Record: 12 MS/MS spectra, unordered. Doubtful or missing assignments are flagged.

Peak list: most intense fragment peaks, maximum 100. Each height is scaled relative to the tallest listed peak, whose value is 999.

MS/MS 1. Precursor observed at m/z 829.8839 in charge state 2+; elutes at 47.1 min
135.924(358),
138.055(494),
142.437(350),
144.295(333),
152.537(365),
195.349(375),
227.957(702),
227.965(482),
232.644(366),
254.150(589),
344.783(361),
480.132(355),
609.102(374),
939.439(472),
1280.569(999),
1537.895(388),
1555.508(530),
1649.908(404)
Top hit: no peptide assigned

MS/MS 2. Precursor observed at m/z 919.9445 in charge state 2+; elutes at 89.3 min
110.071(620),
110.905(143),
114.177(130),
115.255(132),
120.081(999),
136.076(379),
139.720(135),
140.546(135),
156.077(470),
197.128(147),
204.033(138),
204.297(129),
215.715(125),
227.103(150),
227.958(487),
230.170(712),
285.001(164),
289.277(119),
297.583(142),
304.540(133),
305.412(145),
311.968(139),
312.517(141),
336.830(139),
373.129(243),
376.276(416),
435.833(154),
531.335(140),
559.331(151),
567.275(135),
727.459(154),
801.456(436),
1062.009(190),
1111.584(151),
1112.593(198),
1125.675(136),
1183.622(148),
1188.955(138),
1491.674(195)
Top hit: not identified

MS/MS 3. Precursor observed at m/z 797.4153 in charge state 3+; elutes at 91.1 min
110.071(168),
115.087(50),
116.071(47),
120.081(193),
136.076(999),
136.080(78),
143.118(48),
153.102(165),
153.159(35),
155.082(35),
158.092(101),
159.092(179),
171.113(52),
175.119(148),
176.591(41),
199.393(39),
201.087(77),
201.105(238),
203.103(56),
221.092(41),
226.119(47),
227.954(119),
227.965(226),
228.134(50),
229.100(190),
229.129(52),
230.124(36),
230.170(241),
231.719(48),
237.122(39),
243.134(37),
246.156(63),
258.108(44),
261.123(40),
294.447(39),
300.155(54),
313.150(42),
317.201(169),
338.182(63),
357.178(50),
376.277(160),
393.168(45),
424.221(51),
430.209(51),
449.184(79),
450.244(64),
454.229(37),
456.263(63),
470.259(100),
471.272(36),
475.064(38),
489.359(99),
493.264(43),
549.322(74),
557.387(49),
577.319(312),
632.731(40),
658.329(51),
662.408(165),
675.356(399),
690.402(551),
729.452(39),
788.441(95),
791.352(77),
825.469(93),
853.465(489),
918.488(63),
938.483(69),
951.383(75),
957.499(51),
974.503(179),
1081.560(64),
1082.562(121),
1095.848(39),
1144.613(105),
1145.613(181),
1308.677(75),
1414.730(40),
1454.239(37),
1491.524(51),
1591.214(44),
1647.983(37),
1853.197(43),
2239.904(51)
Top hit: no peptide assigned

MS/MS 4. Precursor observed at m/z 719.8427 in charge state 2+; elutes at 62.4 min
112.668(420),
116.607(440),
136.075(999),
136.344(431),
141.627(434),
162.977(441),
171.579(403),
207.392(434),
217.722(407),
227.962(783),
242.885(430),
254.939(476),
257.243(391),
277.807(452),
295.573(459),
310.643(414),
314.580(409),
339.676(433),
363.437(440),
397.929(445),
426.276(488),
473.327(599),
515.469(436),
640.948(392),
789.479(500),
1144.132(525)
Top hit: none found

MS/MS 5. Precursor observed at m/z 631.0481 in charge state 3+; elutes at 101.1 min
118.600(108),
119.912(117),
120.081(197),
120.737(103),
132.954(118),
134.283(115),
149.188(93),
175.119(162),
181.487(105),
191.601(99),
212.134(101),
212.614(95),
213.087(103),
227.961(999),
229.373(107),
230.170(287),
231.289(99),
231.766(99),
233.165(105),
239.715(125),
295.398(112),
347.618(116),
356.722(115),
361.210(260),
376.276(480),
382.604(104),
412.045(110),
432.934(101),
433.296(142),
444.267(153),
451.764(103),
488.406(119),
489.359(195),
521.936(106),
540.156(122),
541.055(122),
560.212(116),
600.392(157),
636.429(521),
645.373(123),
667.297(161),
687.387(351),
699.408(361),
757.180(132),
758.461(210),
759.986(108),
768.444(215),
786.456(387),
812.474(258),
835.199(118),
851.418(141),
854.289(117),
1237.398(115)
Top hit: (tmt)-DVVGSVINEIFIK(tmt) (0.90)
Labelled peaks: y3 (636.429), y1 (376.276), b6 (786.456), b5 (687.387), cleaved tag (230.170), b6-H2O (768.444), a6 (758.461), immonium F (120.081), y2 (489.359), b2 (444.267)

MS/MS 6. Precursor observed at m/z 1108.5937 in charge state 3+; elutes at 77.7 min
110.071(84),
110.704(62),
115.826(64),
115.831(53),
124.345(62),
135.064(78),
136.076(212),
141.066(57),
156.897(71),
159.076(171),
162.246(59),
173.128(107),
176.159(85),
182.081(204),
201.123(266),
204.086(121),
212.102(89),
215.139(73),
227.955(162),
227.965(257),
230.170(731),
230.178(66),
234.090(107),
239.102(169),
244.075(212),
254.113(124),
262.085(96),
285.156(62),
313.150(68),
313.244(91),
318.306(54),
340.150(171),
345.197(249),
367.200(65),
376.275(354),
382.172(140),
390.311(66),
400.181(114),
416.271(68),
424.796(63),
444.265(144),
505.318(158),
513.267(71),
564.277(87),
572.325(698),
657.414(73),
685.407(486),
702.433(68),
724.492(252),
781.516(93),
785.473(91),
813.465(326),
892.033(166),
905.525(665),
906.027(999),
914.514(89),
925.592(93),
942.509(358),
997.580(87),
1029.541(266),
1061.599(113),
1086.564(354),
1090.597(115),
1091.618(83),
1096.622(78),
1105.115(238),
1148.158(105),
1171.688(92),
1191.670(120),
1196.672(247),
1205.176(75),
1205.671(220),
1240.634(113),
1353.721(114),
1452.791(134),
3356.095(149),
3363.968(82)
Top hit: (tmt)-DVSSTIFVIVC(cam)AAIVYVAEDEQHTAK(tmt) (0.55)
Labelled peaks: cleaved tag (230.170), y4 (685.407), y6 (942.509), y1 (376.275), y5 (813.465), b1 (345.197), immonium Y (136.076), b2 (444.265), b9 (1191.670), y22^2 (1353.721), immonium H (110.071), a2 (416.271)

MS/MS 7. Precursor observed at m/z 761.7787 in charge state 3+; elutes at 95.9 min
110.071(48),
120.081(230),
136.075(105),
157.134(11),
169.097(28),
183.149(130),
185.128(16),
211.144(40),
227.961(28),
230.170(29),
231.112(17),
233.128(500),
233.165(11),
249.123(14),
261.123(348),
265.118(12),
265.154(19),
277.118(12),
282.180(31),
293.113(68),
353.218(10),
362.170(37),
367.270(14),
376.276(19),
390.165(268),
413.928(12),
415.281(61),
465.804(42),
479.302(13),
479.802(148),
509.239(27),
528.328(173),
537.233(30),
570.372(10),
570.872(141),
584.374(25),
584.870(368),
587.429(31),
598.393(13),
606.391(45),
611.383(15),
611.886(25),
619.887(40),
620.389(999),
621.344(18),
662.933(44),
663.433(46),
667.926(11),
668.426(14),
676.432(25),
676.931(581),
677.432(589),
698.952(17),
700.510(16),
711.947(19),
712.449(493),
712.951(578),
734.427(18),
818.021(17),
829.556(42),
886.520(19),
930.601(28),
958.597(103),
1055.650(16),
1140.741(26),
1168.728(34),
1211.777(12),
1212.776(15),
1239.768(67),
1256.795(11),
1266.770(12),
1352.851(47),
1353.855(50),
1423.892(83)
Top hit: no peptide assigned

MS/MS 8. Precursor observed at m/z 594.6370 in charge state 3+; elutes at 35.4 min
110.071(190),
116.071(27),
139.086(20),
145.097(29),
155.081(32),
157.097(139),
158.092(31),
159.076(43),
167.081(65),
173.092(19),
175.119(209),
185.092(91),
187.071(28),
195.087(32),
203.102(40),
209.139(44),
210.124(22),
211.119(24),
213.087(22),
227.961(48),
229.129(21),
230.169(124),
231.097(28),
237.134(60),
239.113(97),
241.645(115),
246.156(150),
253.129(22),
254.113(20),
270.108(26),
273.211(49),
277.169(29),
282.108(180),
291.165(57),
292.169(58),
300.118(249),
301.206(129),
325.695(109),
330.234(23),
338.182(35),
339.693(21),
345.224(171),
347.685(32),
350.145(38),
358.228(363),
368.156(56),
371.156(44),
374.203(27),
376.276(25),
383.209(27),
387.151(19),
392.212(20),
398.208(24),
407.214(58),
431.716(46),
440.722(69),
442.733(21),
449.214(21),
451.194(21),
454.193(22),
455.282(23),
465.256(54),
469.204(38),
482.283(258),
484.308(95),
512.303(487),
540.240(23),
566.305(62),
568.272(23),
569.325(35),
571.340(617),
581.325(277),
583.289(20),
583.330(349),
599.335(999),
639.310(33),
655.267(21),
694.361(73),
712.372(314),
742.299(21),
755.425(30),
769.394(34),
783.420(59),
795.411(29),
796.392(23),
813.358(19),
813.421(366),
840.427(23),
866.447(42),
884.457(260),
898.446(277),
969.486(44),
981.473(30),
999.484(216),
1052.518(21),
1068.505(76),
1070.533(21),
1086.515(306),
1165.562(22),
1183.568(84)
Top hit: (tmt)-AGPGSPSDATETHVAR (0.90)
Labelled peaks: b5 (599.335), a5 (571.340), b4 (512.303), y7 (813.421), b2 (358.228), y5 (583.330), y6 (712.372), y10 (1086.515), b5-H2O (581.325), b8 (898.446), y8 (884.457), y4 (482.283), internal-PSD (300.118), y9 (999.484), y1 (175.119), immonium H (110.071), internal-PSD-H2O (282.108), y3 (345.224), y2 (246.156), internal-SP-CO (157.097), b1 (301.206), cleaved tag (230.169), y4^2 (241.645), internal-TH (239.113), a4 (484.308), internal-SP (185.092), y11 (1183.568), y10-H2O (1068.505), y6-H2O (694.361), internal-SP-H2O (167.081), y5-NH3 (566.305), internal-HV (237.134), b7 (783.420), y5^2 (292.169), y7^2 (407.214), internal-ETH (368.156), y4-NH3 (465.256), a1 (273.211), internal-PSDA (371.156), internal-HV-CO (209.139), b9 (969.486), internal-DA-CO (159.076), y8-H2O (866.447), internal-TE-CO (203.102), internal-TETH (469.204), internal-ETH-H2O (350.145), internal-THV (338.182), internal-GP (155.081), y6-H2O^2 (347.685), y1-NH3 (158.092), a7 (755.425), y9-H2O (981.473), internal-AT-CO (145.097), y7-H2O (795.411), internal-DA (187.071), internal-TE (231.097), internal-TH-CO (211.119), y7-H2O^2 (398.208), a2 (330.234), b3 (455.282), y7-NH3 (796.392), internal-TE-H2O (213.087), y11-H2O (1165.562), b10-H2O (1052.518), y8^2 (442.733), b10 (1070.533), y2-NH3 (229.129), y11-H2O^2 (583.289), internal-AT (173.092), internal-SPSD (387.151)

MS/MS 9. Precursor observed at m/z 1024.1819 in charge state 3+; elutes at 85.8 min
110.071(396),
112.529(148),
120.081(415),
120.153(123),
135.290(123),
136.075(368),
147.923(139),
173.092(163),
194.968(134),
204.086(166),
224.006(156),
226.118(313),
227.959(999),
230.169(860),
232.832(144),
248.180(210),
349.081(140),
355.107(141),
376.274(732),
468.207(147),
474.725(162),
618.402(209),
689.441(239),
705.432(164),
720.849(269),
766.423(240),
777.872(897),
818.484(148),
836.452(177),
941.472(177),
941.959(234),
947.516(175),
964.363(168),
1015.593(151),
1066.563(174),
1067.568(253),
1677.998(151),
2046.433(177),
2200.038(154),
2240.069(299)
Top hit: unknown

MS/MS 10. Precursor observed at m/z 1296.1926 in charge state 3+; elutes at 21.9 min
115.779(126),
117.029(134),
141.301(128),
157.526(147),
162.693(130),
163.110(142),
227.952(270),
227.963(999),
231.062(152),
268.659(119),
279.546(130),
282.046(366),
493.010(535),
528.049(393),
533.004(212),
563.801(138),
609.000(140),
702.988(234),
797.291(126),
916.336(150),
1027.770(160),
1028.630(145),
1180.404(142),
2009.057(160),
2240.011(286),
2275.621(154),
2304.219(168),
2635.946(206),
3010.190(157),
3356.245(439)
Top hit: no reliable match

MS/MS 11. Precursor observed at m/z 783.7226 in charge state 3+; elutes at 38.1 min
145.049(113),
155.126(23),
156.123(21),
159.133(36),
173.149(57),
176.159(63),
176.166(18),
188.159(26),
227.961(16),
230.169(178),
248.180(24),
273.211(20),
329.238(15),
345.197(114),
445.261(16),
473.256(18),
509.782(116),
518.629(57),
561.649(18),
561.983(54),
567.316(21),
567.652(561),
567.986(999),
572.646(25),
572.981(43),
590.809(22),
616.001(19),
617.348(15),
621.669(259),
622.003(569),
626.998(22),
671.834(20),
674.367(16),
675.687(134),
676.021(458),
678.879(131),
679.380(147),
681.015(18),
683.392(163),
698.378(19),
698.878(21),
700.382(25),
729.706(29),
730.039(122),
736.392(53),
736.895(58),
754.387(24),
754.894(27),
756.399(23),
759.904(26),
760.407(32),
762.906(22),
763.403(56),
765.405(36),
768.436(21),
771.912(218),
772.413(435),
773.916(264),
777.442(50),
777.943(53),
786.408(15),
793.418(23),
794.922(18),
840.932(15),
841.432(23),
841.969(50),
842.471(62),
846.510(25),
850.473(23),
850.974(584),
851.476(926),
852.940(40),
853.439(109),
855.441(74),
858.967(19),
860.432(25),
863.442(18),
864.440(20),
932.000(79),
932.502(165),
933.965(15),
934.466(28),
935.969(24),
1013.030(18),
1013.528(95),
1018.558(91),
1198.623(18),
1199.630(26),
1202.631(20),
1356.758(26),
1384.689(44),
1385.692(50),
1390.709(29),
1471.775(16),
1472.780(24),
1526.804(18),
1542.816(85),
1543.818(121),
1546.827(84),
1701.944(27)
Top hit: no peptide assigned

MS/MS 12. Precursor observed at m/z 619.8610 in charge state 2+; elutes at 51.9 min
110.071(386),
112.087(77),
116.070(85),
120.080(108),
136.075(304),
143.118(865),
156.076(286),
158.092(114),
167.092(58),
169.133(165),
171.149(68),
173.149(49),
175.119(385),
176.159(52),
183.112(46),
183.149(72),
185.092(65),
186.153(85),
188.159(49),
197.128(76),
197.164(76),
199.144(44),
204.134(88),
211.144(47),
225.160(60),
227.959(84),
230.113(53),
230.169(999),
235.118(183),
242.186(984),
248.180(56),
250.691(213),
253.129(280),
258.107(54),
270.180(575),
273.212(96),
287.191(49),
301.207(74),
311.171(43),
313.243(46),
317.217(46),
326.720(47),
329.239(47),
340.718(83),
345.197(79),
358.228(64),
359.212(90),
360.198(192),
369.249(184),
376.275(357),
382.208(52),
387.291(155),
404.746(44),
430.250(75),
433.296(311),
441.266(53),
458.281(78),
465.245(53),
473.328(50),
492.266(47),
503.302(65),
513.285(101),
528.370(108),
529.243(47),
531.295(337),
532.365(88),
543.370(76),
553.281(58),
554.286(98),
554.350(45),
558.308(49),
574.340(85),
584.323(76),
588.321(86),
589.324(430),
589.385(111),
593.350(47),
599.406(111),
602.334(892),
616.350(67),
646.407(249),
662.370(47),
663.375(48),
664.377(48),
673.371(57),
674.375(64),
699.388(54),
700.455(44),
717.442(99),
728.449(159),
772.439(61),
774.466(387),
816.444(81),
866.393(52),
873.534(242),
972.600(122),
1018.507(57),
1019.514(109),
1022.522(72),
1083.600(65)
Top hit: no reliable match

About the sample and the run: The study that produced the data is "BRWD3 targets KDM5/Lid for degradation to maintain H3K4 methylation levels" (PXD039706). The sample material stems from Drosophila melanogaster. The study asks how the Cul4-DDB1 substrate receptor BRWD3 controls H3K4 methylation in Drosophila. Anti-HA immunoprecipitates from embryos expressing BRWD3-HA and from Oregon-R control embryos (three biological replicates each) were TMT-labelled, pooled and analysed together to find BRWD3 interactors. 18-24 h embryos lysed in NP40 buffer; anti-HA magnetic bead IP; methanol/chloroform precipitation, trypsin digestion, TMT10plex labelling, pooled; MudPIT (C18/SCX) nanoLC-MS/MS with data-dependent HCD on Orbitrap. The sample: material: embryos; time: 18-24 h after egg laying; extract: anti-HA immunoprecipitation; mixed conditions: BRWD3-HA IP and Oregon-R control IP, 3 replicates each. The digestion used trypsin. These are HCD spectra acquired on Orbitrap Fusion.